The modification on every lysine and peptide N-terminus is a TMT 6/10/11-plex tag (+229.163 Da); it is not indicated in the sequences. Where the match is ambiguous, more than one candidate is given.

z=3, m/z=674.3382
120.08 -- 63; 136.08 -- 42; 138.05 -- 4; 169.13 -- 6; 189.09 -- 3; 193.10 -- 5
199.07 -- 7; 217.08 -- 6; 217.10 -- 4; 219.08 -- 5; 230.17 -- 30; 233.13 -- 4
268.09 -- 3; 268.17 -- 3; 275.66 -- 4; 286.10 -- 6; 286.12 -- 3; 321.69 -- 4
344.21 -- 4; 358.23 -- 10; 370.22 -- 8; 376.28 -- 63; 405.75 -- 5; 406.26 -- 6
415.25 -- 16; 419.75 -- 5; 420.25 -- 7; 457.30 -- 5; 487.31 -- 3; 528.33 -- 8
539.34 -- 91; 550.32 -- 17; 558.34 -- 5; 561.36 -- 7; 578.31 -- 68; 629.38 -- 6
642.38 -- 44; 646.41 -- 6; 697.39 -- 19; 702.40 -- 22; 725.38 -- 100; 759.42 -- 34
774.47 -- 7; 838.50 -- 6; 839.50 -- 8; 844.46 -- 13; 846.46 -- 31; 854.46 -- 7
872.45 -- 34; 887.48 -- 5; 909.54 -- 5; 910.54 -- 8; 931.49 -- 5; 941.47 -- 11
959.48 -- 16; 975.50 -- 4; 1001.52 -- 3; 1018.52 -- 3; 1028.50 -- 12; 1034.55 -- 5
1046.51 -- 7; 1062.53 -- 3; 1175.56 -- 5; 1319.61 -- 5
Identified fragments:
376.28: y1 +K
539.34: y2 +Y
702.40: y3 +Y
759.42: y4 +G
846.46: y5 +S
975.50: y6 +E
1062.53: y7 +S
358.23: b1 +Q
415.25: b2 +G
578.31: b3 +Y
725.38: b4 +F
872.45: b5 +F
959.48: b6 +S
1046.51: b7 +S
1175.56: b8 +E
1319.61: b10 +SG
941.47: b6-H2O
1028.50: b7-H2O
550.32: a3
697.39: a4
844.46: a5
931.49: a6
1018.52: a7
189.09: SE-CO internal
199.07: SE-H2O internal
217.08: SE internal
120.08: immonium F
136.08: immonium Y
230.17: tag ion
Candidates, best first: {"QGYFFSSESGYYK": "99%"}
Mods: only the fixed ones
Formula: C90[13C]8H135N17[15N]2O27
Bond coverage: 12 of 12

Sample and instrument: The sample is from Drosophila melanogaster. Sample conditions: run type: fraction series; strain: w1118; material: thorax (skeletal muscle), male; mixed conditions: age 1 week and 8 weeks; fraction: 1. Protease for the digest: trypsin. The spectra come from Orbitrap Fusion, and fragmentation was by HCD.